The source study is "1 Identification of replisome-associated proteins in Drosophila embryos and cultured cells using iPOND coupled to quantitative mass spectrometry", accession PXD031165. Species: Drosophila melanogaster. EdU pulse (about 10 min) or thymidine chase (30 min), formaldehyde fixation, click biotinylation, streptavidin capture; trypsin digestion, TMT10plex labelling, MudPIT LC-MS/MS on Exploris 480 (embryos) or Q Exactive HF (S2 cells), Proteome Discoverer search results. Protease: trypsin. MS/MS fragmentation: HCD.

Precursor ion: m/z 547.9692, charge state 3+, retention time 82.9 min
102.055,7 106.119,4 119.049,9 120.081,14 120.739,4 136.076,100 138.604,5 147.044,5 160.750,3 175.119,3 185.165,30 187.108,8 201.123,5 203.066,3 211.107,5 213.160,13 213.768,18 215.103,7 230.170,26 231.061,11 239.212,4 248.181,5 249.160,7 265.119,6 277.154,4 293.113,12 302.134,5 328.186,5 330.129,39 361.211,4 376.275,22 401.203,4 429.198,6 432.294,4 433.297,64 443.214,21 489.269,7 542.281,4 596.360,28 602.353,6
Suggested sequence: LVDDVIYEVYGK(tmt)
Probability correct: 0.99
Not ruled out: none close
Formula: C74[13C]4H121N14[15N]O23
Calculated mass: 1640.8864 Da
Mass error: -0.4 ppm
Matched intensity: 79%
Bonds covered: 7 of 11
Precursor neutral mass: 1640.886 Da
Order not shown by the fragments: L1-V2, I6-V9
Fragment matches: immonium E = 102.055, immonium Y = 136.076, a2+ = 185.165, int(VD-CO) = 187.108, int(DD-CO) = 203.066, b2+ = 213.160, int(VD) = 215.103, cleaved tag = 230.170, int(DD) = 231.061, int(IY-CO) = 249.160, int(YE-CO) = 265.119, int(IY) = 277.154, int(YE) = 293.113, b3+ = 328.186, int(VDD) = 330.129, y1+ = 376.275, int(VDDV) = 429.198, y2+ = 433.297, b4+ = 443.214, b5+ = 542.281, y3+ = 596.360